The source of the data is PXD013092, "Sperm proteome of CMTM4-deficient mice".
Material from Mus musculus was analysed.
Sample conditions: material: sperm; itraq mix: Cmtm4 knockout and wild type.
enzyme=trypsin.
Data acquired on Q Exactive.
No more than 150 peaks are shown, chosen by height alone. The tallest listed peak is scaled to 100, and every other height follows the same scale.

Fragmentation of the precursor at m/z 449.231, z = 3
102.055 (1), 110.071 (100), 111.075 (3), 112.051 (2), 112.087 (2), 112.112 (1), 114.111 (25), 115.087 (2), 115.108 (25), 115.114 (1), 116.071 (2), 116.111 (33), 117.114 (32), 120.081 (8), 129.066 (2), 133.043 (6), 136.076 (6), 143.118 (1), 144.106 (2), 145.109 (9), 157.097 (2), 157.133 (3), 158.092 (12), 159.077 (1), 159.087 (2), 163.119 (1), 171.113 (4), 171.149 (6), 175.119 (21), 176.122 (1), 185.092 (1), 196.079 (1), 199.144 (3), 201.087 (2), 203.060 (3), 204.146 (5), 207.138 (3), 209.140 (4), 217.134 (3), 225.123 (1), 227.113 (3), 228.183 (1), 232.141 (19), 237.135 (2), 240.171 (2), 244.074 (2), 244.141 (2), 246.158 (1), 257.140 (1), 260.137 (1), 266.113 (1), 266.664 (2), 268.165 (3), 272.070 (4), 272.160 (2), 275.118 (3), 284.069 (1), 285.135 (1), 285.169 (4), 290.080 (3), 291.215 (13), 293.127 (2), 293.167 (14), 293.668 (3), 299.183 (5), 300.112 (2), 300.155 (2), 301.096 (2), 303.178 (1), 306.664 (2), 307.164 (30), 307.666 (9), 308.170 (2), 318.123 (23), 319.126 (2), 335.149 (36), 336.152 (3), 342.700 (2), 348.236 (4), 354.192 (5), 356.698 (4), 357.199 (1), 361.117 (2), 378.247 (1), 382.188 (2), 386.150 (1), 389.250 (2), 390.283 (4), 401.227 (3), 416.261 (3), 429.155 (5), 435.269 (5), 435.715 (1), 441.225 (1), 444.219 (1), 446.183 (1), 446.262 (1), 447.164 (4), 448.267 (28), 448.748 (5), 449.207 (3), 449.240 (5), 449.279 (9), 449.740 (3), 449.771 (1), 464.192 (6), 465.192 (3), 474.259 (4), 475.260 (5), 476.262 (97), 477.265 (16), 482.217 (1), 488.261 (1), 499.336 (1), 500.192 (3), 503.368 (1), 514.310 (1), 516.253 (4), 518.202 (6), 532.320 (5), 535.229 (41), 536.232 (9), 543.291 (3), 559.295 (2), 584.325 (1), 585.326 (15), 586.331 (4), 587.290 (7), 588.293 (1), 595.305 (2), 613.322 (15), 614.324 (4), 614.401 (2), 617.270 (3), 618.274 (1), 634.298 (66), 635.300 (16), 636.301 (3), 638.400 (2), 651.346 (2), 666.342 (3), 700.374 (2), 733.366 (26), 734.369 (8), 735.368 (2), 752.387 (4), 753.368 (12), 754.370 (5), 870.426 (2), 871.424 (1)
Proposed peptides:
1. [iTRAQ4plex]-SPFHVVAEC[Carbamidomethyl]R (0.99)
Calculated mass: 1344.6730 Da | Cleavages seen: 8 of 9 | Neutral mass: 1344.671 Da | Specificity: one end was not made by the enzyme
Assignments:
175.119 → y1+
335.149 → y2+
464.192 → y3+
535.229 → y4+
634.298 → y5+
733.366 → y6+
870.426 → y7+
435.715 → y7++
232.141 → b1+
476.262 → b3+
613.322 → b4+
307.164 → b4++
356.698 → b5++
158.092 → y1-NH3+
318.123 → y2-NH3+
446.183 → y3-H2O+
447.164 → y3-NH3+
518.202 → y4-NH3+
617.270 → y5-NH3+
595.305 → b4-H2O+
204.146 → a1+
585.326 → a4+
143.118 → int(VA-CO)
171.113 → int(VA)
171.149 → int(VV-CO)
199.144 → int(VV)
201.087 → int(AE)
209.140 → int(HV-CO)
237.135 → int(HV)
257.140 → int(FH-CO)
272.070 → int(EC[Carbamidomethyl]-H2O)
285.135 → int(FH)
290.080 → int(EC[Carbamidomethyl])
300.155 → int(VAE)
361.117 → int(AEC[Carbamidomethyl])
382.188 → int(PFH)
102.055 → imm. E
110.071 → imm. H
112.087 → imm. R-NH3
120.081 → imm. F
133.043 → imm. C(cam)
145.109 → whole tag
114.111 → reporter ion
115.108 → reporter ion
115.114 → reporter ion
116.111 → reporter ion
117.114 → reporter ion
111.075 → imm. H isotope
176.122 → y1+ isotope
307.666 → b4++ isotope
308.170 → b4++ 2nd isotope
319.126 → y2-NH3+ isotope
336.152 → y2+ isotope
357.199 → b5++ isotope
465.192 → y3+ isotope
477.265 → b3+ isotope
536.232 → y4+ isotope
586.331 → a4+ isotope
614.324 → b4+ isotope
618.274 → y5-NH3+ isotope
635.300 → y5+ isotope
636.301 → y5+ 2nd isotope
734.369 → y6+ isotope
735.368 → y6+ 2nd isotope
871.424 → y7+ isotope